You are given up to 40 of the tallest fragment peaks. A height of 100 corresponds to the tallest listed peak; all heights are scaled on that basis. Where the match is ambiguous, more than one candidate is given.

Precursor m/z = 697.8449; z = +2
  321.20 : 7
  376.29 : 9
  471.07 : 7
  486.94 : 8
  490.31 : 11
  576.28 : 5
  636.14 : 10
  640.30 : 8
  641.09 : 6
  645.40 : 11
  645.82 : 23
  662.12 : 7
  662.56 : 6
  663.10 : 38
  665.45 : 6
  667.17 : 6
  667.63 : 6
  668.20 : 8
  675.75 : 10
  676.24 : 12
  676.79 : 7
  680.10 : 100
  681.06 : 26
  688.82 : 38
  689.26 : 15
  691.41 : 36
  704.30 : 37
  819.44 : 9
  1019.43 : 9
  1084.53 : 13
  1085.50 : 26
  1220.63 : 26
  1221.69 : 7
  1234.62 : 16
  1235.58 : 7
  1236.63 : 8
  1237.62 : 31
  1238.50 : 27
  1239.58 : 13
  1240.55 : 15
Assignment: (tmtpro)-AAEDGSAAQDR
Estimated confidence: 0.90
Modified residues: a TMTpro tag on the N-terminus | Elemental formula: C49[13C]7H92N16[15N]2O23 | Theoretical neutral mass: 1393.6758 Da | Backbone bonds with an ion: 4 of 10 | Source protein: NADH-quinone oxidoreductase subunit J (KY5_4754, A0A291QDS6) | Position in protein: 183-193 | Species: Streptomyces formicae
What each peak is:
- precursor-H2O^2, 688.82
- y(7), 704.30
- b(4), 691.41
- b(10), 1220.63
- b(1), 376.29
- y(8), 819.44
- y(10), 1019.43
- b(10) isotope, 1221.69
- b(3), 576.28

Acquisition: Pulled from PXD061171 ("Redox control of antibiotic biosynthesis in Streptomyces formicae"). The biological material was derived from Streptomyces formicae. Sample conditions: material: whole-cell biomass; medium: SFM agar; time: 5 days growth. The sample was digested using trypsin. Peptides were fragmented with CID and the spectra were recorded on Orbitrap Eclipse. The fragment scans are low resolution (about ±0.5 m/z).